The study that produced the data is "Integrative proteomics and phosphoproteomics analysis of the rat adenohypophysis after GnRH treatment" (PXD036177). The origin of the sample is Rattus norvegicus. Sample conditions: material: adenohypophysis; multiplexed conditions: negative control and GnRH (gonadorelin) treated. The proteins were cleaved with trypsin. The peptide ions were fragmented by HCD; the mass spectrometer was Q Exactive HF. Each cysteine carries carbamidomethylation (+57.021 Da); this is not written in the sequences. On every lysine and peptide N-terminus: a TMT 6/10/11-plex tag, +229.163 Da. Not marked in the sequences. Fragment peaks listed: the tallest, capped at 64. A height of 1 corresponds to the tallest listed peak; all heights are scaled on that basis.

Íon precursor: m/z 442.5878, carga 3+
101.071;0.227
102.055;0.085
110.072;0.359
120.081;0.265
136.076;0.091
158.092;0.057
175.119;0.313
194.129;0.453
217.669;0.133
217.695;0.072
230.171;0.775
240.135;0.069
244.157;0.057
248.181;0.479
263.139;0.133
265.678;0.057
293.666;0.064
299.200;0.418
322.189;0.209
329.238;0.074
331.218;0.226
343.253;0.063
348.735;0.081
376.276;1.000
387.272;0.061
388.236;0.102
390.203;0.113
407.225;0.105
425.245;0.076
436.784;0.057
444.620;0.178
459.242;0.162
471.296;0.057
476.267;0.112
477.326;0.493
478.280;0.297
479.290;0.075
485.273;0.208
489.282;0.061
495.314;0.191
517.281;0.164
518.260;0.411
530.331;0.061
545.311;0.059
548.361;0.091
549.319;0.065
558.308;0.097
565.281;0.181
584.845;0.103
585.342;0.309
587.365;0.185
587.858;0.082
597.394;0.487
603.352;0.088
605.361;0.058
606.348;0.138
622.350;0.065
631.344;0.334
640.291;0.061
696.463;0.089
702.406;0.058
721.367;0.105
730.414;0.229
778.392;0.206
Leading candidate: TFQDGATK
Confidence: 0.99
Other possibilities: nothing close
Calculated monoisotopic mass: 1324.7393 Da | Mass error: +1.7 ppm
Assignments: 101.071 imm. Q, 120.081 imm. F, 230.171 whole tag, 265.678 y3-18^2, 331.218 b1, 376.276 y1, 477.326 y2, 478.280 b2, 548.361 y3, 587.365 y4-18, 606.348 b3, 702.406 y5-18, 721.367 b4, 778.392 b5